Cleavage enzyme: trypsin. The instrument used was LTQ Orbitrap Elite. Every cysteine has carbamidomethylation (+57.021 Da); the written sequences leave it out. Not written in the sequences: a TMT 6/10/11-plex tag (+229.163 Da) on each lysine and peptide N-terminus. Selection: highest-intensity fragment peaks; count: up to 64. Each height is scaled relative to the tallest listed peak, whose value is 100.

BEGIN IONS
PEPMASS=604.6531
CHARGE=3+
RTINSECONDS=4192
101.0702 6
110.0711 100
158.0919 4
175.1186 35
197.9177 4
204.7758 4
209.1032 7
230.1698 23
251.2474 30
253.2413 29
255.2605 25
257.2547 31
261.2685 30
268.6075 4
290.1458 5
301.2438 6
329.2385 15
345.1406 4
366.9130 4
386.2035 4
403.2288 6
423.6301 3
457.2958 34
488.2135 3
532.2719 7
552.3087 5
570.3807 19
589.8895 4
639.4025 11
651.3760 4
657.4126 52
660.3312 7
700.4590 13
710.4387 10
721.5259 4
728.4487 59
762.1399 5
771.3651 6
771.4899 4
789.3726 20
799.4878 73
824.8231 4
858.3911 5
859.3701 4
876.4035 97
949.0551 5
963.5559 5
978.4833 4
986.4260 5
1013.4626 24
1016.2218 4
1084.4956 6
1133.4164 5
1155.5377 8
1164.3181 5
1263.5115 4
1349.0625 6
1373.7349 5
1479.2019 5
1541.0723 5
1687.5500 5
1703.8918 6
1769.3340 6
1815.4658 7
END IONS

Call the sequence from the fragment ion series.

Neutral mass 1810.937 Da (precursor m/z 604.6531, 3+).

The y series is read from the C-terminus and starts from water plus a proton (19.018):
y1 175.1186: +156.1008 = R
y2 290.1458: +115.0272 = D
y3 403.2288: +113.0830 = L/I
y4 532.2719: +129.0431 = E
y5 660.3312: +128.0593 = Q
y6 789.3726: +129.0414 = E
y7 876.4035: +87.0309 = S
y8 1013.4626: +137.0591 = H
y9 1084.4956: +71.0330 = A
y10 1155.5377: +71.0421 = A
Delta (MH+ - last y): 656.41 = a gap of unknown composition

b ladder, read from the N-terminal end, beginning with a proton (1.007):
b1 329.2385: +328.2312 = V with the terminal +229.16
b2 457.2958: +128.0573 = Q
b3 570.3807: +113.0849 = L/I
b4 657.4126: +87.0319 = S
b5 728.4487: +71.0361 = A
b6 799.4878: +71.0391 = A

For the matched peptide, VQISAAHSEQEIDR, the calculated mass is 1810.938 Da. The ladders do not distinguish L from I.

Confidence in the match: confident
Assigned peaks:
- 101.0702: imm. Q
- 110.0711: imm. H
- 158.0919: y1-NH3
- 175.1186: y1
- 209.1032: internal-AH
- 230.1698: cleaved tag
- 290.1458: y2
- 301.2438: a1
- 329.2385: b1
- 345.1406: internal-SEQ
- 386.2035: y3-NH3
- 403.2288: y3
- 457.2958: b2
- 532.2719: y4
- 570.3807: b3
- 639.4025: b4-H2O
- 657.4126: b4
- 660.3312: y5
- 700.4590: a5
- 710.4387: b5-H2O
- 728.4487: b5
- 771.3651: y6-H2O
- 771.4899: a6
- 789.3726: y6
- 799.4878: b6
- 858.3911: y7-H2O
- 859.3701: y7-NH3
- 876.4035: y7
- 1013.4626: y8
- 1084.4956: y9
- 1155.5377: y10